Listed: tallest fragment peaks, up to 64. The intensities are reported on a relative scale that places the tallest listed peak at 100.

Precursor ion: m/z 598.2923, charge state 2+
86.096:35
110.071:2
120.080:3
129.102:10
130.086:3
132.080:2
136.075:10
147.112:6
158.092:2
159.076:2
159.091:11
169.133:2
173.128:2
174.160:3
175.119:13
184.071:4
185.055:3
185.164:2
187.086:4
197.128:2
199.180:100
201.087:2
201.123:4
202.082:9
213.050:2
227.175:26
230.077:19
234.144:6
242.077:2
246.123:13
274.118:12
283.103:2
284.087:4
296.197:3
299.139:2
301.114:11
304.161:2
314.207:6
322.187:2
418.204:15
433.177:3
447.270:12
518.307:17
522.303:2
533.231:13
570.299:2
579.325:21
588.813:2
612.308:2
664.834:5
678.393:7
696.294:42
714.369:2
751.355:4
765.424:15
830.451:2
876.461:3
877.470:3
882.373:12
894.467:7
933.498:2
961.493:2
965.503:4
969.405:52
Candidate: LISWYDNER
Probability: 99%
Calculated monoisotopic mass: 1194.5669 Da; Precursor error: +2.6 ppm; Bonds covered: 7 of 8; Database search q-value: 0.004; Order taken from the database: none
Identified fragments: 199.180 [a2]; 969.405 [y7]; 696.294 [y5]; 86.096 [imm. L/I]; 227.175 [b2]; 230.077 [DN internal]; 418.204 [y3]; 246.123 [SW-CO internal]; 533.231 [y4]; 175.119 [y1]; 882.373 [y6]; 274.118 [SW internal]; 159.091 [imm. W]; 136.075 [imm. Y]; 202.082 [DN-CO internal]; 314.207 [b3]; 201.123 [IS internal]; 433.177 [y6-NH3²⁺]; 296.197 [b3-H2O]; 173.128 [IS-CO internal]; 158.092 [y1-NH3]; 304.161 [y2]

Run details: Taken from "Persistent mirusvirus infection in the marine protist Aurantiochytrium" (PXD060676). Sample details: organism: Aurantiochytrium limacinum; strain: ATCC MYA-1381. Proteolytic enzyme: trypsin. Recorded with HCD fragmentation (instrument: Orbitrap Fusion Lumos).